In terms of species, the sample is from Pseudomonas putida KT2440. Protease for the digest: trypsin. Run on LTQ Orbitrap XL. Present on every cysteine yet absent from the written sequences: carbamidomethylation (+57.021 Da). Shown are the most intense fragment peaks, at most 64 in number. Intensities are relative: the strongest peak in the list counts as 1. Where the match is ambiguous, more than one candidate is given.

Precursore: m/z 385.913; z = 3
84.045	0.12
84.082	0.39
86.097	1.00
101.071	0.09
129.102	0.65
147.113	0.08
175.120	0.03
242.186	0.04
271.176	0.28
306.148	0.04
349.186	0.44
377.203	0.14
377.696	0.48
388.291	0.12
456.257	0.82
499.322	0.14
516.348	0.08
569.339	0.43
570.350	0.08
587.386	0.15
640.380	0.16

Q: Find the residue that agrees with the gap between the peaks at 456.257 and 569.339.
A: Spacing 113.082 -> leucine or isoleucine (L/I), residue mass 113.084.

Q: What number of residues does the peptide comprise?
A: Its length is 10 residues.

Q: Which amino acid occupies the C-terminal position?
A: K, lysine.

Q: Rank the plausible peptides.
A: LRGEIAQLKK
How sure: 99%

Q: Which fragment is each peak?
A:
147.113: y1
388.291: y3
516.348: y4
587.386: y5
456.257: b4
569.339: b5
640.380: b6
129.102: y1-H2O
499.322: y4-NH3
570.350: y5-NH3
242.186: LK internal
84.045: imm. E-H2O
84.082: imm. K-NH3
86.097: imm. L/I
101.071: imm. Q

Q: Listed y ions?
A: y1, y3, y4 and y5.

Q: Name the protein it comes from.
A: Biopolymer transport protein ExbB (exbB, Q05605), residues 146 to 155; it is shared, with other genes numbering 3.